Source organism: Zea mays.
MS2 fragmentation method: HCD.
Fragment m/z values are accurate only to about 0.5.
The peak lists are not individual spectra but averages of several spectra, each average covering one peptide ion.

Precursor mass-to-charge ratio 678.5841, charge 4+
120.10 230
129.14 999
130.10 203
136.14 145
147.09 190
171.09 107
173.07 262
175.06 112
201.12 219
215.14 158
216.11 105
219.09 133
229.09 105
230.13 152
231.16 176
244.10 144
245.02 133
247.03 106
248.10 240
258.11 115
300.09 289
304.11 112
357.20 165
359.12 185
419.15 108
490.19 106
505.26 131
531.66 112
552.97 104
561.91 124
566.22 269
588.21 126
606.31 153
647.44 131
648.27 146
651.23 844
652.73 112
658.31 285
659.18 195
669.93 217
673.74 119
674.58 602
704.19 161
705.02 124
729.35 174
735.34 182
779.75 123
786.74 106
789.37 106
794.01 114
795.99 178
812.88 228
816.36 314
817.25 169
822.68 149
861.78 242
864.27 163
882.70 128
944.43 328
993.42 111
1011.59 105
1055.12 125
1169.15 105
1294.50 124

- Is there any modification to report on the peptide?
  None.

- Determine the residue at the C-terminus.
  Lysine (K).

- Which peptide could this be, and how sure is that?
  KFVDISKEDLELGDEEEETKETK - 99%

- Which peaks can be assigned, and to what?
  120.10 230 immonium F
129.14 999 y1-H2O+
130.10 203 n/a
136.14 145 n/a
147.09 190 y1+
171.09 107 n/a
173.07 262 n/a
175.06 112 n/a
201.12 219 n/a
215.14 158 n/a
216.11 105 n/a
219.09 133 n/a
229.09 105 n/a
230.13 152 y2-H2O+
231.16 176 y2-NH3+
244.10 144 n/a
245.02 133 n/a
247.03 106 n/a
248.10 240 y2+
258.11 115 b2-H2O+
300.09 289 n/a
304.11 112 n/a
357.20 165 b3-H2O+
359.12 185 n/a
419.15 108 n/a
490.19 106 b4+
505.26 131 y4+
531.66 112 b9++
552.97 104 n/a
561.91 124 y9++
566.22 269 n/a
588.21 126 y5-H2O+ or b10++
606.31 153 y5+
647.44 131 n/a
648.27 146 y11++
651.23 844 n/a
652.73 112 b11++
658.31 285 n/a
659.18 195 n/a
669.93 217 n/a
673.74 119 n/a
674.58 602 n/a
704.19 161 n/a
705.02 124 n/a
729.35 174 n/a
735.34 182 y6+
779.75 123 n/a
786.74 106 n/a
789.37 106 n/a
794.01 114 n/a
795.99 178 n/a
812.88 228 y21+++
816.36 314 y14-H2O++ or b21-H2O+++
817.25 169 n/a
822.68 149 n/a
861.78 242 n/a
864.27 163 y7+
882.70 128 n/a
944.43 328 n/a
993.42 111 y8+
1011.59 105 y17++
1055.12 125 y18++
1169.15 105 y20++
1294.50 124 y11+

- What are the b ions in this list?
  b4, b9 and b11.

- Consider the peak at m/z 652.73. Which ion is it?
  The ion b11++ accounts for m/z 652.73: the first 11 residues (KFVDISKEDLE), charge 2+.

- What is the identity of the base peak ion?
  The peak at m/z 129.14 comes from y1-H2O+, that is, the last residue (K), charge 1+ after loss of water.